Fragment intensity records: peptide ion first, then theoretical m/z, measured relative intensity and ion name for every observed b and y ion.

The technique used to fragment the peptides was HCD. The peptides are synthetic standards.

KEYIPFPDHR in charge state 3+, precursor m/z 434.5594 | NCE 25
156.593 20 y2++
175.119 50 y1
258.145 50 b2
262.632 430 y4++
312.178 589 y2
316.176 100 b5++
384.693 80 y6++
421.208 40 b3
427.205 90 y3
524.258 999 y4
534.292 819 b4
631.345 220 b5
671.326 60 y5
768.379 60 y6
778.413 70 b6

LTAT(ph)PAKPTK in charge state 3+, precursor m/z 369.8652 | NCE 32
147.113 290 y1
215.139 120 b2
248.160 150 y2
321.203 380 y6++
345.213 999 y3
447.228 30 y8++
473.308 290 y4
497.752 50 y9++
544.345 240 y5
641.398 969 y6

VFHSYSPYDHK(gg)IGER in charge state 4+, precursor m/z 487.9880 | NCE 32
175.119 270 y1
304.162 140 y2
361.183 509 y3
384.203 190 b3
410.207 280 y9+++
427.236 360 y6++
439.218 60 y10+++
471.235 130 b4
474.267 500 y4
484.749 270 y7++
566.281 480 y8++
568.269 180 y13+++
614.807 999 y9++
617.292 90 y14+++
634.298 210 b5
658.323 190 y10++
716.405 320 y5
721.330 170 b6
739.855 70 y11++
783.371 230 y12++
853.464 230 y6
968.491 250 y7
1131.554 110 y8
1228.607 70 y9

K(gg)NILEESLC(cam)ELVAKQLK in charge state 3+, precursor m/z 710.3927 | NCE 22
147.113 140 y1
260.197 70 y2
357.188 240 b2
388.255 120 y3
400.274 130 y7++
470.272 480 b3
516.350 100 y4
544.810 150 y9++
583.356 210 b4
587.388 180 y5
644.868 140 y11++
665.819 110 b10++
686.456 210 y6
712.399 120 b5
722.361 230 b11++
773.911 460 y13++
799.540 70 y7
807.414 80 b13++
830.453 999 y14++
871.461 110 b14++
886.995 799 y15++
935.491 130 b15++
944.016 210 y16++
992.033 200 b16++
1088.613 220 y9

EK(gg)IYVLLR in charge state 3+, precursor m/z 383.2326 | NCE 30
175.119 390 y1
201.147 40 y3++
288.203 460 y2
372.188 130 b2
401.287 999 y3
485.272 120 b3
500.355 559 y4
648.335 60 b4
663.419 260 y5
747.404 20 b5
776.503 40 y6